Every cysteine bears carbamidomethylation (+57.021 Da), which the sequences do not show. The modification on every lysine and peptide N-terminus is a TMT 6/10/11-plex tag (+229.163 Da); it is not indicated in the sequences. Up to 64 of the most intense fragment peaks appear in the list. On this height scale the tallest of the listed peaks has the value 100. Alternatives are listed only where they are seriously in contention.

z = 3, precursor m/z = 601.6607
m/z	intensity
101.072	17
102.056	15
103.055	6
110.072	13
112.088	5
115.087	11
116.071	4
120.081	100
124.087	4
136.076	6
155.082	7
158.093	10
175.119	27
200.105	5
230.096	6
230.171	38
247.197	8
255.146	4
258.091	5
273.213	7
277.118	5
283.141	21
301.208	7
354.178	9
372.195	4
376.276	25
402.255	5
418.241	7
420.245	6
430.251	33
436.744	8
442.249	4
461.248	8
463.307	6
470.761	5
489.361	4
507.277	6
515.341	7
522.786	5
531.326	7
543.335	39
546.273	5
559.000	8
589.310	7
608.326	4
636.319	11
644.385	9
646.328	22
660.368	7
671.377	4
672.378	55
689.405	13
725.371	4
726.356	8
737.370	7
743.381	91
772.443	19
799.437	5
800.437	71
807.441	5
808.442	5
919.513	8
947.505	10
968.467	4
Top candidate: AELEQFIPGQAQSR
Est. probability: 0.99
Elemental formula: C76[13C]4H128N21[15N]O25 | Precursor error: +4.3 ppm | Intensity explained: 74% | Protein: Cell cycle progression protein 1 (Ccpg1, Q640L3) | Taxon: Mus musculus | Observed mass: 1801.960 Da | Order taken from the database: A11-S13
Peaks accounted for: y1 175.119, y4 461.248, y5 589.310, y6 646.328, y7 743.381, y7 2+ 372.195, b1 301.208, b2 430.251, b3 543.335, b4 672.378, b5 800.437, b6 947.505, y1-NH3 158.093, y7-H2O 725.371, y7-NH3 726.356, a1 273.213, a2 402.255, a3 515.341, a4 644.385, a5 772.443, a6 919.513, internal PG 155.082, internal QA 200.105, internal PGQ 283.141, internal PGQA 354.178, Imm-Q 101.072, Imm-E 102.056, Imm-R-NH3 112.088, Imm-F 120.081, tag ion 230.171

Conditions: The origin of the sample is Mus musculus. Recorded for this sample: material: skeletal muscle. Proteolysis was carried out with trypsin. The mass spectrometer used for acquisition was Q Exactive HF.